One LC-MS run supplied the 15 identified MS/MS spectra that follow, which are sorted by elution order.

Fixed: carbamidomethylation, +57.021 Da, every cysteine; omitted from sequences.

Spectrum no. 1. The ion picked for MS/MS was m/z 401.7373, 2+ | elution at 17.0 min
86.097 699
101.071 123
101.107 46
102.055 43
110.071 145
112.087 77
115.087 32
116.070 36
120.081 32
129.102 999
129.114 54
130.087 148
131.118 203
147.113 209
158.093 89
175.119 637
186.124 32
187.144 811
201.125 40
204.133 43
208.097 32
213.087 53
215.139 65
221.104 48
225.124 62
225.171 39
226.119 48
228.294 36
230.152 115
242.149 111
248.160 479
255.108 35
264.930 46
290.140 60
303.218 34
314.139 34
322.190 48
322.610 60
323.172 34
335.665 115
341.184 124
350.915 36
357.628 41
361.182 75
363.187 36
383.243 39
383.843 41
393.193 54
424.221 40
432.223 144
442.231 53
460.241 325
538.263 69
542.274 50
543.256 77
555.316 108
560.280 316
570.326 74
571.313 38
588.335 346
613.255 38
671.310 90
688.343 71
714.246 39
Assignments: 147.113 y1, 248.160 y2, 363.187 y3, 460.241 y4, 588.335 y5, 215.139 b2, 555.316 b5, 129.102 y1-18, 130.087 y1-17, 230.152 y2-18, 442.231 y4-18, 570.326 y5-18, 571.313 y5-17, 187.144 a2, 213.087 PD internal, 341.184 KPD internal, 86.097 imm. L/I, 101.107 imm. K
ID: TIKPDTK, confident
Modifications: none; Matched intensity: 56%

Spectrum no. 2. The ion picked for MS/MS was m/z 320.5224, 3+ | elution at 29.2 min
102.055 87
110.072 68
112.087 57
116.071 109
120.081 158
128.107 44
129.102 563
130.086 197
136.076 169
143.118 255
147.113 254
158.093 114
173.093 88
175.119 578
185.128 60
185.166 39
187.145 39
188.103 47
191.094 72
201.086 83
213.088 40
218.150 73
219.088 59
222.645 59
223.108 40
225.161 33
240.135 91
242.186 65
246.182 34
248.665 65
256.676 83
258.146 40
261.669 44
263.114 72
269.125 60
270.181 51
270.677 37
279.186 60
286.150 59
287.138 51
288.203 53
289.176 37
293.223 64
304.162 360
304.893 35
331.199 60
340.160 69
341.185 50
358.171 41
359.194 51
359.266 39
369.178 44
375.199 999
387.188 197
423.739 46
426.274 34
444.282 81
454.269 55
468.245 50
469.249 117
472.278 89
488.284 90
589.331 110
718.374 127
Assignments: 175.119 y1, 304.162 y2, 375.199 y3, 188.103 y3^2, 488.284 y4, 589.331 y5, 718.374 y6, 423.739 y7^2, 242.186 b2, 472.278 b4, 158.093 y1-17, 286.150 y2-18, 287.138 y2-17, 358.171 y3-17, 225.161 b2-17, 454.269 b4-18, 444.282 a4, 173.093 AE-28 internal, 185.128 LA internal, 201.086 AE internal, 240.135 KE-18 internal, 258.146 KE internal, 341.185 KET-18 internal, 359.194 KET internal, 102.055 imm. E, 112.087 imm. R-17
ID: IKETLAER, confident
Modifications: none; Matched intensity: 50%

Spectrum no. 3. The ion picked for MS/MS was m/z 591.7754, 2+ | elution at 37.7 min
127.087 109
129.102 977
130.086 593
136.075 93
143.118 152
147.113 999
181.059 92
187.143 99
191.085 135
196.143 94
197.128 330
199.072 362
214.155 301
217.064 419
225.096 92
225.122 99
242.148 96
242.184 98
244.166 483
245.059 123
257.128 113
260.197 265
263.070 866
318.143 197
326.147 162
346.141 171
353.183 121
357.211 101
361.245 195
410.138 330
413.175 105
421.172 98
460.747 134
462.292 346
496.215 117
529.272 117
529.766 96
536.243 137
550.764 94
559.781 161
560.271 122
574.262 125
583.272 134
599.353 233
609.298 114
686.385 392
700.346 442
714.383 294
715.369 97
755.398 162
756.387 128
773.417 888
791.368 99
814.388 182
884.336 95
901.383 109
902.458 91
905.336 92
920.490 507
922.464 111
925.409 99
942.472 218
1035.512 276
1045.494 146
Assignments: 147.113 y1, 260.197 y2, 361.245 y3, 462.292 y4, 599.353 y5, 686.385 y6, 773.417 y7, 920.490 y8, 460.747 y8^2, 1035.512 y9, 263.070 b2, 410.138 b3, 129.102 y1-18, 130.086 y1-17, 242.184 y2-18, 756.387 y7-17, 199.072 b2-64, 245.059 b2-18, 346.141 b3-64, 559.781 precursor-64^2, 326.147 SHT internal
ID: M[Oxidation]DFSSHTTLK, confident
Modifications: oxidation on M1; Matched intensity: 55%

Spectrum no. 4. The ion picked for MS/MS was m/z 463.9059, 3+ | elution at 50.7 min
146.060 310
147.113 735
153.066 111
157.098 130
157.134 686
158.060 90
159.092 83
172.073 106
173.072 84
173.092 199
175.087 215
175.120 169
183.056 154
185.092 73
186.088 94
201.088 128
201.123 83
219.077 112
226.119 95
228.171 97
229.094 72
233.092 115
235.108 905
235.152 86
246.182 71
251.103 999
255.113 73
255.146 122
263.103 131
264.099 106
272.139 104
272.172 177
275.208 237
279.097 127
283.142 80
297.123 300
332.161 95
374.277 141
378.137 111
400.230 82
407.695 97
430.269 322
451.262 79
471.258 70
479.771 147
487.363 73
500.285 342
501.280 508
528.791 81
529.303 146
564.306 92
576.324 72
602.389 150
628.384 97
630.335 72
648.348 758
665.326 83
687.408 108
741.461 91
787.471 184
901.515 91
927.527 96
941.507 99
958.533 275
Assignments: 147.113 y1, 500.285 y5, 628.384 y6, 741.461 y7, 927.527 y9, 528.791 y10^2, 564.306 y11^2, 263.103 b2, 201.123 y2-17, 235.108 a2, 283.142 PNA internal
ID: DFAEGELKPNAAK, confident
Modifications: none; Matched intensity: 23%

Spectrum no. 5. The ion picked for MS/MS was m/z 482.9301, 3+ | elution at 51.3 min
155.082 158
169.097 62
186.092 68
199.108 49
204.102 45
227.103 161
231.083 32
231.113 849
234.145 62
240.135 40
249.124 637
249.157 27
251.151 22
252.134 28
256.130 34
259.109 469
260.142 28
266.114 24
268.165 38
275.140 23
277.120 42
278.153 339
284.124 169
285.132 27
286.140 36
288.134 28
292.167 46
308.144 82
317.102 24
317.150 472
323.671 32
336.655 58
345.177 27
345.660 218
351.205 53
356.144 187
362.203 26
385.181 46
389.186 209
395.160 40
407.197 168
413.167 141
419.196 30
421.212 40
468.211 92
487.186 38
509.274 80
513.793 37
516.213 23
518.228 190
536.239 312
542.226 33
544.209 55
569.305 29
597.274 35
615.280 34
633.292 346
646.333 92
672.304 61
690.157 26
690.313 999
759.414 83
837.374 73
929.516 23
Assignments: 234.145 y2, 362.203 y3, 509.274 y4, 646.333 y5, 323.671 y5^2, 759.414 y6, 929.516 y8, 513.793 y9^2, 292.167 b2, 421.212 b3, 345.177 y3-17, 569.305 y10-18^2, 275.140 b2-17
ID: YKEPAVIHFQSK, probable
Modifications: none; Matched intensity: 7%
Probably co-isolated: EFGPEEMK (2+), giving 277.120 b2, 278.153 y2, 407.197 y3, 536.239 y4, 633.292 y5, 690.313 y6

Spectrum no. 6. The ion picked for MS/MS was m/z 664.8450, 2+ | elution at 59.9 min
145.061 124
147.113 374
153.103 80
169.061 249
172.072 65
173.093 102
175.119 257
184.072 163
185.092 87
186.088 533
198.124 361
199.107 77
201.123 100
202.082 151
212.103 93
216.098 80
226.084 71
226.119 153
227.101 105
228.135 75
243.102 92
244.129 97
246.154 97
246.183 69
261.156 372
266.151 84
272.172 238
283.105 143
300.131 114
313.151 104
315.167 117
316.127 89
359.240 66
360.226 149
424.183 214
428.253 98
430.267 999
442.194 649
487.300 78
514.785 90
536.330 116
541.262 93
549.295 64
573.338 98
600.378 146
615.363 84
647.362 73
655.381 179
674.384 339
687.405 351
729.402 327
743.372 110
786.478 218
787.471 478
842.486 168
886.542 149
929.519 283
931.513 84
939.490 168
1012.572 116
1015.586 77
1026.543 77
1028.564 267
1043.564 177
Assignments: 175.119 y1, 246.154 y2, 359.240 y3, 487.300 y4, 615.363 y5, 729.402 y6, 842.486 y7, 929.519 y8, 1043.564 y9, 1026.543 y9-17, 145.061 a2
ID: GDLNSLNQQIAR, probable
Modifications: none; Matched intensity: 15%

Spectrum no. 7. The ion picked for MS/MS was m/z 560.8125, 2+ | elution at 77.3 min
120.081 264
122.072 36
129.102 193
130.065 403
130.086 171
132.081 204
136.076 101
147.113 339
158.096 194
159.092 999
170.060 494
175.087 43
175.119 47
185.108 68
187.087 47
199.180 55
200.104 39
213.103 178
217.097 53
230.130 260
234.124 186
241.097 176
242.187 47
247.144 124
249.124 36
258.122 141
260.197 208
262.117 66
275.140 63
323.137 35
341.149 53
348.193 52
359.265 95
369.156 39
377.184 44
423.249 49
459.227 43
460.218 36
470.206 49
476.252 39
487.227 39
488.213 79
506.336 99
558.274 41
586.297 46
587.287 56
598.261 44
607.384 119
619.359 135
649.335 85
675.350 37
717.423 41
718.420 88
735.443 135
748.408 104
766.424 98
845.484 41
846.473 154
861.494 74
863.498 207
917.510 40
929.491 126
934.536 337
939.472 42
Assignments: 147.113 y1, 260.197 y2, 359.265 y3, 506.336 y4, 607.384 y5, 735.443 y6, 863.498 y7, 934.536 y8, 258.122 b2, 129.102 y1-18, 130.086 y1-17, 242.187 y2-18, 717.423 y6-18, 718.420 y6-17, 845.484 y7-18, 846.473 y7-17, 423.249 y7-18^2, 917.510 y8-17, 369.156 b3-17, 598.261 b5-17, 230.130 a2, 200.104 AQ internal, 247.144 FV internal, 249.124 TF internal, 348.193 TFV internal, 377.184 QTF internal, 476.252 QTFV internal, 120.081 imm. F, 159.092 imm. W
ID: WAQQTFVLK, confident
Modifications: none; Matched intensity: 55%

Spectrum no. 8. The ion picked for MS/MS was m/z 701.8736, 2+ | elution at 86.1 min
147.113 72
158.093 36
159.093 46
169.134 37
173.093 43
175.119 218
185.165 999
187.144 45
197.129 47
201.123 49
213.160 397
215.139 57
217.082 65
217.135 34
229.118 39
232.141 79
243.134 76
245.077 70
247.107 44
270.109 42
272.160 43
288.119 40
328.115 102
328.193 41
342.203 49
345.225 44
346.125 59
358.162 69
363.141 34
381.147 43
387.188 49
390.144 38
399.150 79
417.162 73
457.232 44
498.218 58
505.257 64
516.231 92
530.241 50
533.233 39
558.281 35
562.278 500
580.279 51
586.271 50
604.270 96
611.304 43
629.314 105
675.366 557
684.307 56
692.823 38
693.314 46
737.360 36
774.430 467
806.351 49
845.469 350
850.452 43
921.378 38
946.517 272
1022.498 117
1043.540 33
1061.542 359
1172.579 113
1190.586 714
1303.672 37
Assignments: 175.119 y1, 232.141 y2, 345.225 y3, 505.257 y4, 562.278 y5, 675.366 y6, 774.430 y7, 845.469 y8, 946.517 y9, 1061.542 y10, 1190.586 y11, 1303.672 y12, 213.160 b2, 342.203 b3, 457.232 b4, 558.281 b5, 629.314 b6, 158.093 y1-17, 1043.540 y10-18, 1172.579 y11-18, 611.304 b6-18, 185.165 a2, 173.093 TA internal, 215.139 IE-28 internal, 217.082 DT internal, 243.134 IE internal, 245.077 ED internal, 270.109 DTA-18 internal, 272.160 TAV internal, 288.119 DTA internal, 328.115 EDT-18 internal, 346.125 EDT internal, 358.162 IED internal, 387.188 DTAV internal, 417.162 EDTA internal
ID: VIEDTAVLGCLGR, confident
Modifications: only the fixed ones; Matched intensity: 81%

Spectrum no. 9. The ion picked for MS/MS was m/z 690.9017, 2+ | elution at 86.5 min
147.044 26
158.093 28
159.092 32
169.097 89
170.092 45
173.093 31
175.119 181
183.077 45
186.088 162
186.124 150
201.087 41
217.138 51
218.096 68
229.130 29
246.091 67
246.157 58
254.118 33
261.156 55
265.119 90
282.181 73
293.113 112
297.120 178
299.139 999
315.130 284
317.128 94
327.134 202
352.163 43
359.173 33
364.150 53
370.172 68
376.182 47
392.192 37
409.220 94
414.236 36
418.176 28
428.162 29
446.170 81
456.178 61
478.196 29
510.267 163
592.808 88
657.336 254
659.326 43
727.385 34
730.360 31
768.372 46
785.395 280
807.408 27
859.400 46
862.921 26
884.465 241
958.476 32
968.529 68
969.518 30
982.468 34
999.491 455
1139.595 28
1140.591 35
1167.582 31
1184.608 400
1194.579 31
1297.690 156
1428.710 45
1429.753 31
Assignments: 175.119 y1, 727.385 y6, 968.529 y9, 158.093 y1-17, 282.181 b3-18
ID: LSVLGAITSVQHR, probable
Modifications: none; Matched intensity: 6%

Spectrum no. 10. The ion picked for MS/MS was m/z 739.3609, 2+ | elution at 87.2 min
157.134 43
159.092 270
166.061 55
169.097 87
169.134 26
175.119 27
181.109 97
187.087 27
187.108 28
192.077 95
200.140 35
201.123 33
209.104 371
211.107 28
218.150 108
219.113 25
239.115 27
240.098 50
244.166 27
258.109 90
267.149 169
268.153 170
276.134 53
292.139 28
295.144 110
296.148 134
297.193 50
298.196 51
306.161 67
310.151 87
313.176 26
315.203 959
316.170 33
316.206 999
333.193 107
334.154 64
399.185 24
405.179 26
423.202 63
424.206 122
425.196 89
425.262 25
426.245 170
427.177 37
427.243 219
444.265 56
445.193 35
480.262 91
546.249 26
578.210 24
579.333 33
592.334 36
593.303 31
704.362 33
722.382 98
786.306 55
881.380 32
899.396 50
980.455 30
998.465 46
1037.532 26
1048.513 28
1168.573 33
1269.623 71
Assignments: 333.193 y2, 480.262 y3, 579.333 y4, 1037.532 y8, 1168.573 y9, 1269.623 y10, 209.104 b2, 310.151 b3, 786.306 b7, 899.396 b8, 998.465 b9, 316.170 y2-17, 292.139 b3-18, 881.380 b8-18, 980.455 b9-18, 181.109 a2, 159.092 imm. W
ID: AHTMTEDIVFWK, confident
Modifications: none; Matched intensity: 23%

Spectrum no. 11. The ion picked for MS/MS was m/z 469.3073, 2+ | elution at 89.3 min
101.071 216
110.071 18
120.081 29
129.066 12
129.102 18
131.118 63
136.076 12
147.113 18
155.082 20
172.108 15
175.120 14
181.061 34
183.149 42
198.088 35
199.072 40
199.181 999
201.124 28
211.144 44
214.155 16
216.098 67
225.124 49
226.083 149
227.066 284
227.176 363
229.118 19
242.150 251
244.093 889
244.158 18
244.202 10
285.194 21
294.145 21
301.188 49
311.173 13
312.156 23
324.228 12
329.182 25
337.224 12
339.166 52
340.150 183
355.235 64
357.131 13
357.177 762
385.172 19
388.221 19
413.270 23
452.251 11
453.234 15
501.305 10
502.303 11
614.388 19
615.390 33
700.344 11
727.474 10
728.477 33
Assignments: 147.113 y1, 301.188 y3, 388.221 y4, 501.305 y5, 614.388 y6, 727.474 y7, 211.144 b2, 324.228 b3, 129.102 y1-18, 242.150 y5-18^2, 355.235 y7-18^2, 183.149 a2
ID: LPLLLSPGK, probable
Modifications: none; Matched intensity: 11%

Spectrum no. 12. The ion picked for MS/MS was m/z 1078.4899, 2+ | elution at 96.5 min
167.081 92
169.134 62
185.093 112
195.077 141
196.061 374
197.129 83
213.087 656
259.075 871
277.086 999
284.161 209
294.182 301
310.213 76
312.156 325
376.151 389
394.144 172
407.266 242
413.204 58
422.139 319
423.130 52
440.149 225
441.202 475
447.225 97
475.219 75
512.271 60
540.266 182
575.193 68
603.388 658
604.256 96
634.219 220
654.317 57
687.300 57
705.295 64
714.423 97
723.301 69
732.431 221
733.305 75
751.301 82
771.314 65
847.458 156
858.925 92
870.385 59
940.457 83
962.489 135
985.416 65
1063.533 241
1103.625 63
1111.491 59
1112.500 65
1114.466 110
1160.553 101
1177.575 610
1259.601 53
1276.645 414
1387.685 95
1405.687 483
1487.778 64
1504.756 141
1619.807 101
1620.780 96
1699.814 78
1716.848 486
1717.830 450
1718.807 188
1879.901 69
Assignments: 294.182 y2, 407.266 y3, 603.388 y5, 732.431 y6, 847.458 y7, 962.489 y8, 1063.533 y9, 1177.575 y10, 1276.645 y11, 1405.687 y12, 1504.756 y13, 1716.848 y15, 858.925 y15^2, 1879.901 y16, 940.457 y16^2, 277.086 b2, 440.149 b3, 751.301 b6, 714.423 y6-18, 1160.553 y10-17, 1387.685 y12-18, 1699.814 y15-17, 213.087 b2-64, 259.075 b2-18, 376.151 b3-64, 422.139 b3-18, 634.219 b5-18, 687.300 b6-64, 723.301 a6, 169.134 PV-28 internal, 197.129 PV internal, 310.213 PVL internal, 312.156 PDV internal, 441.202 PDVE internal, 475.219 YPDV internal, 540.266 PDVEV internal
ID: EM[Oxidation]YPDVEVNTDDEPVLFK, confident
Modifications: oxidation on M2; Matched intensity: 76%

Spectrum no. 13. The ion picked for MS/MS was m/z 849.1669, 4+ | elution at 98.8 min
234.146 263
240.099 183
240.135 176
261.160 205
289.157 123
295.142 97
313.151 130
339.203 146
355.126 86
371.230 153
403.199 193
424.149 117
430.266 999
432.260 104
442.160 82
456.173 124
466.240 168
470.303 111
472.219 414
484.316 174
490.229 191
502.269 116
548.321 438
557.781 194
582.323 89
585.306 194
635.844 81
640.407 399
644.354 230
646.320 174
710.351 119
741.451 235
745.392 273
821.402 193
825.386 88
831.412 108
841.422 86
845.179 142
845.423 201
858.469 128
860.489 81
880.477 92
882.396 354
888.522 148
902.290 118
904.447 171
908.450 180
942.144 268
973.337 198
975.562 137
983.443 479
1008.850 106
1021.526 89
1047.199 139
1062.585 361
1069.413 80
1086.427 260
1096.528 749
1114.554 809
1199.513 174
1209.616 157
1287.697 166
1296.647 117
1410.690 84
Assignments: 234.146 y2, 430.266 y4, 640.407 y6, 741.451 y7, 371.230 y7^2, 888.522 y8, 975.562 y9, 1062.585 y10, 1287.697 y12, 644.354 y12^2, 456.173 b4, 973.337 b9, 1086.427 b10, 1199.513 b11, 635.844 y12-17^2, 1069.413 b10-17, 240.135 PAA internal, 295.142 PQS-18 internal, 313.151 PQS internal, 339.203 PAAV internal, 502.269 PAAVY internal
ID: NPDEDSDEALIYDKPAAVYPQSSFTPIPVSK, probable
Modifications: none; Matched intensity: 35%

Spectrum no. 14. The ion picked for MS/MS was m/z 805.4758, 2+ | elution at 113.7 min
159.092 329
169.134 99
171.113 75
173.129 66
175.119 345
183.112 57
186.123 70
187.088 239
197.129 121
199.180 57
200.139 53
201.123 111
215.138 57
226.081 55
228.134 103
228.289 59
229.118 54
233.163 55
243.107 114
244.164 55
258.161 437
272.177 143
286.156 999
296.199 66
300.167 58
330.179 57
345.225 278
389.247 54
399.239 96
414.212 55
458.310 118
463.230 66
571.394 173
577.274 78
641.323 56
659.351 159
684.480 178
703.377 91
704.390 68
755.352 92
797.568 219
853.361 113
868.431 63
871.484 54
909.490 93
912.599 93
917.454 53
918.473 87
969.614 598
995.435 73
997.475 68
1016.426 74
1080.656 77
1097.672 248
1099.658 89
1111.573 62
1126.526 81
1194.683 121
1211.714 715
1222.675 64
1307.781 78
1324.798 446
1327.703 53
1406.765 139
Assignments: 175.119 y1, 345.225 y3, 458.310 y4, 571.394 y5, 684.480 y6, 797.568 y7, 912.599 y8, 969.614 y9, 1097.672 y10, 1211.714 y11, 1324.798 y12, 286.156 b2, 399.239 b3, 1194.683 y11-17, 1307.781 y12-17, 258.161 a2, 171.113 IG internal, 200.139 IN-28 internal, 201.123 DI-28 internal, 228.134 IN internal, 229.118 DI internal, 243.107 NQ internal, 414.212 WIN internal, 159.092 imm. W
ID: VWINQGDIILIGLR, confident
Modifications: none; Matched intensity: 65%

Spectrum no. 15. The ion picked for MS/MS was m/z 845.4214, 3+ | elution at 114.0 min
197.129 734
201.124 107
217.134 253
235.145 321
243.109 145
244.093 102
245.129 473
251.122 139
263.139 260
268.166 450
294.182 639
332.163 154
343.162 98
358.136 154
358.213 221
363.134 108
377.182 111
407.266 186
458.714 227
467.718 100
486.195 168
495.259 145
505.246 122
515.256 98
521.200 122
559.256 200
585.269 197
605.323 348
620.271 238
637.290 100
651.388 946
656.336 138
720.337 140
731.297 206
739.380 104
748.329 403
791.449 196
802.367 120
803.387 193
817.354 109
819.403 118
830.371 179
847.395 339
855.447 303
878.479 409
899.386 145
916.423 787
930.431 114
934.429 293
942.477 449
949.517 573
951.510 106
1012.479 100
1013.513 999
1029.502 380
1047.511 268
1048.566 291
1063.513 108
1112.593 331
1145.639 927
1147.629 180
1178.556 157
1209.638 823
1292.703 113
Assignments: 294.182 y2, 407.266 y3, 651.388 y5, 855.447 y7, 942.477 y8, 1013.513 y9, 1112.593 y10, 1209.638 y11, 605.323 y11^2, 263.139 b2, 377.182 b3, 505.246 b4, 620.271 b5, 748.329 b6, 847.395 b7, 934.429 b8, 1047.511 b9, 1178.556 b10, 791.449 y7-64, 878.479 y8-64, 949.517 y9-64, 1145.639 y11-64, 1292.703 y12-64, 245.129 b2-18, 731.297 b6-17, 830.371 b7-17, 916.423 b8-18, 1029.502 b9-18, 235.145 a2, 720.337 a6, 819.403 a7, 197.129 PV internal, 201.124 SI internal, 243.109 NQ internal, 244.093 QD internal, 268.166 PVA internal, 332.163 SIM internal, 343.162 DQV internal, 358.136 NQD internal, 358.213 PFI internal, 363.134 ASGM[Oxidation] internal, 486.195 NQDQ internal, 521.200 YNQD internal, 559.256 PVASGM[Oxidation] internal
ID: VYNQDQVSIMFPVASGM[Oxidation]PFIFK, confident
Modifications: oxidation on M17; Matched intensity: 83%

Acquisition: Organism: Bombyx mori. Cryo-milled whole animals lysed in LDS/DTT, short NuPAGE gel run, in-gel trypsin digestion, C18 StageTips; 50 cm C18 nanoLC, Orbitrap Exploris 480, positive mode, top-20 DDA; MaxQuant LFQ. Digestion was done with trypsin. Spectra were recorded on Orbitrap Exploris 480 using HCD fragmentation.